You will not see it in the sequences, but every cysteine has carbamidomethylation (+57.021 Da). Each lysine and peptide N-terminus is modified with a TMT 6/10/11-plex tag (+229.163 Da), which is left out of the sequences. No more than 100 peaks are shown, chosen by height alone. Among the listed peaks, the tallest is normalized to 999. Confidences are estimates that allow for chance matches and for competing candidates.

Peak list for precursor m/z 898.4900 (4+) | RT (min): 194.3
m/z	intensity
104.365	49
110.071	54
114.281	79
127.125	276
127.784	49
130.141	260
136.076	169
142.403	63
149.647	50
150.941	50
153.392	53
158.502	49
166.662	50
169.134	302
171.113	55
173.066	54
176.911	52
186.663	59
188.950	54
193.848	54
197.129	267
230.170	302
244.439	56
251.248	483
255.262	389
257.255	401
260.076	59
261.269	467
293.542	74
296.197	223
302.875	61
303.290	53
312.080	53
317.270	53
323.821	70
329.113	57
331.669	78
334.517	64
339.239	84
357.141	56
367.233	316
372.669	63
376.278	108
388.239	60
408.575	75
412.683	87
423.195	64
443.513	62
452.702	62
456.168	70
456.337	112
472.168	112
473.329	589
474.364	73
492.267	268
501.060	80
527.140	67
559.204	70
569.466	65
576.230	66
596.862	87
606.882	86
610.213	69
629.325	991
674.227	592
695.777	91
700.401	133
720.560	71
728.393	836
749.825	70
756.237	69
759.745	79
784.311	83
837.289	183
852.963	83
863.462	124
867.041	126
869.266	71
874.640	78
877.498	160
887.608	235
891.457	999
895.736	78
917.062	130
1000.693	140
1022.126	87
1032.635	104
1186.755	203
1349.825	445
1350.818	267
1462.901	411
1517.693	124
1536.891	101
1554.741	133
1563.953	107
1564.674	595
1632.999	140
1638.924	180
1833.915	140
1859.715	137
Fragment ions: 376.278 y1; 473.329 y2; 887.608 y4; 1000.693 y5; 1186.755 y7; 1349.825 y8; 1462.901 y9; 1632.999 y11; 492.267 b2; 629.325 b3; 728.393 b4; 891.457 b5; 1564.674 b12; 700.401 a4; 863.462 a5; 296.197 VPV internal; 357.141 PGSD internal; 367.233 PVVA internal; 472.168 PGSDD internal; 559.204 PGSDDS internal; 110.071 imm H; 136.076 imm Y; 230.170 cleaved tag; 127.125 reporter; 130.141 reporter; 1350.818 y8+i
ID: FDHVYPGSDDSDVPVVAVLYGELGKPK (confidence 99%)
PTMs: only the fixed ones
Chemical formula: C157[13C]12H259N34[15N]3O48
Calculated mass: 3589.9277 Da
Matched intensity: 50%
Bond coverage: 13 of 26
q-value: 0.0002
Source protein: UDP-glucose:glycoprotein glucosyltransferase (MGAL_10B055210, A0A8B6CDP2)
Organism: Mytilus galloprovincialis

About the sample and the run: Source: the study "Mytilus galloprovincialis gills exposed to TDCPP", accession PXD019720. The sample was taken from Mytilus galloprovincialis. Sample conditions: run type: fraction series; material: gills; mixed conditions: control, solvent control (acetone) and TDCPP 10 µg/L at 7 and 28 days; extract: high pH reversed-phase peptide fraction; fraction: fraction 6. The digesting enzyme was trypsin. Acquired on LTQ Orbitrap Elite.